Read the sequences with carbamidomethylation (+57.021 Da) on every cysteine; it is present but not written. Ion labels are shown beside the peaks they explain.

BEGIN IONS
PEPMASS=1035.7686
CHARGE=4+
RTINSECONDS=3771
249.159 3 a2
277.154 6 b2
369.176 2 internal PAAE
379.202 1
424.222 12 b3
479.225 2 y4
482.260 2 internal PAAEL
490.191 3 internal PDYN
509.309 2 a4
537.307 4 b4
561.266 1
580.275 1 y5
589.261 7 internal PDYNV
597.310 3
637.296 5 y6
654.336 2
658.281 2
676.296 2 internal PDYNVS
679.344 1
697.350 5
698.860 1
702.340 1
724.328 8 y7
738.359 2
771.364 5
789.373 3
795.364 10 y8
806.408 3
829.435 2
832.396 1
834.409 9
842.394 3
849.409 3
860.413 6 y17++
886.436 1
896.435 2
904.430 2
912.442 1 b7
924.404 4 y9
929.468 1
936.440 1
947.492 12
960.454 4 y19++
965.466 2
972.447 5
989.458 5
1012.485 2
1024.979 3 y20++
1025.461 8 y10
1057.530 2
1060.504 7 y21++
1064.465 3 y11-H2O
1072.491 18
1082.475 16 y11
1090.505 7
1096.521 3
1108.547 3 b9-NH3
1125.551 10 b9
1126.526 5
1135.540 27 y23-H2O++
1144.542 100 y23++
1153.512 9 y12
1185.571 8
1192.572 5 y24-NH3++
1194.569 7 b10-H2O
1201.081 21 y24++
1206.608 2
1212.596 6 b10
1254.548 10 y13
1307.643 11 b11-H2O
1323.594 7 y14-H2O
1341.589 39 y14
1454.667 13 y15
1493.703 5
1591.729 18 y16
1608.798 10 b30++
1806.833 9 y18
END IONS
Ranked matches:
1. LYFLPDYNVSLAETIIPAAELSQHISTAGTEASGTSNMK - 99%
Elemental formula: C183H287N45O62S
Theoretical neutral mass: 4139.0409 Da
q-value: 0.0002

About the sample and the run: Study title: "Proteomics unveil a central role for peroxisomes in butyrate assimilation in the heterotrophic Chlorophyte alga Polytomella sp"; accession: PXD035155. The analysed material came from Polytomella sp. SAG 198.80. Sample conditions: strain: SAG 198.80; material: cells; medium: HBP medium with butyrate (1 gC/L); time: exponential growth phase. Proteolytic enzyme: trypsin. Recorded on Q Exactive HF.